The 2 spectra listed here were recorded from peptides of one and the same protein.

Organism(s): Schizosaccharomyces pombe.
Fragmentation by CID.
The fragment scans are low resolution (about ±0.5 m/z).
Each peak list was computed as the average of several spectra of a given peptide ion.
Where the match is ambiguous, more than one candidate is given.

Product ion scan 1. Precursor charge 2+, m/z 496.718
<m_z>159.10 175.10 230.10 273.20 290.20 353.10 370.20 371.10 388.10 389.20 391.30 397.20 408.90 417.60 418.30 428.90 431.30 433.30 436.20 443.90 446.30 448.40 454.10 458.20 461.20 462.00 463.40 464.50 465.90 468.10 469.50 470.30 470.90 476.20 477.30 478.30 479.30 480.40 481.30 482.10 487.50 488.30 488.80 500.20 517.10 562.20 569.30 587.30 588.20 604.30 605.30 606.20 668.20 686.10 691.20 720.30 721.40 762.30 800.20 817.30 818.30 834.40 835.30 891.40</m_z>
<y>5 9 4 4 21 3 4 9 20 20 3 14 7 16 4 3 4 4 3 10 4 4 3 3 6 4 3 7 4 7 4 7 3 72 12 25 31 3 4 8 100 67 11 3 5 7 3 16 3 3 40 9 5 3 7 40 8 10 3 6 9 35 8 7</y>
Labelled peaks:
mz,ion
175.10,y1
290.20,y2
389.20,y3
476.20,y4
605.30,y5
720.30,y6
834.40,y7
417.60,y7 2+
891.40,y8
159.10,b2
388.10,b4
517.10,b5
604.30,b6
818.30,b8
458.20,y4-H2O
587.30,y5-H2O
817.30,y7-NH3
370.20,b4-H2O
371.10,b4-NH3
500.20,b5-NH3
800.20,b8-H2O
487.50,prec-H2O 2+
477.30,y4 iso1
606.20,y5 iso1
721.40,y6 iso1
835.30,y7 iso1
Sequence: TGNDESVDR
Assignment confidence: 0.99
Not ruled out: n/a

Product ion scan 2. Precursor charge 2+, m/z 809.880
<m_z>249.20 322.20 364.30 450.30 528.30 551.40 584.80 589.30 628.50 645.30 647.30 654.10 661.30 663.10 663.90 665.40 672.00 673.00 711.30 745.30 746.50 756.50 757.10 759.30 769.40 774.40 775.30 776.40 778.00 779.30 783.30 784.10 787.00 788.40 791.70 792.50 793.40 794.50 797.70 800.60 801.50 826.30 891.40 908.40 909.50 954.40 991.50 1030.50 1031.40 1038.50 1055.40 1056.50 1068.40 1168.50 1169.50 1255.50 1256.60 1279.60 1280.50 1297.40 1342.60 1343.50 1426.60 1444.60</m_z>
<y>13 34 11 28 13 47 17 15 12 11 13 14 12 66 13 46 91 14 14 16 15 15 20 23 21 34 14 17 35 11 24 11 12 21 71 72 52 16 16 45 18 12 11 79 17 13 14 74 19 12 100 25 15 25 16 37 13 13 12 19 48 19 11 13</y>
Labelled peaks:
mz,ion
322.20,y2
450.30,y3
551.40,y4
665.40,y5
793.40,y6
908.40,y7
1055.40,y8
528.30,y8 2+
1168.50,y9
584.80,y9 2+
1255.50,y10
628.50,y10 2+
1342.60,y11
672.00,y11 2+
364.30,b3
711.30,b6
826.30,b7
954.40,b8
1068.40,b9
1444.60,b12
647.30,y5-H2O
776.40,y6-NH3
891.40,y7-NH3
1279.60,b11-H2O
1426.60,b12-H2O
249.20,a2
800.60,prec-H2O 2+
794.50,y6 iso1
909.50,y7 iso1
1056.50,y8 iso1
1256.60,y10 iso1
1343.50,y11 iso1
Sequence: YISSLM[Oxidation]DQNTQFR
Assignment confidence: 0.99
Not ruled out: n/a

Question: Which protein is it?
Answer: Probable coatomer subunit gamma (sec21, P87140).

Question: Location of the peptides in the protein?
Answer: YISSLMDQNTQFR (256-268), TGNDESVDR (371-379).

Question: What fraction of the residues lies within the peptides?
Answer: Together they cover 22 out of 905 residues (2%).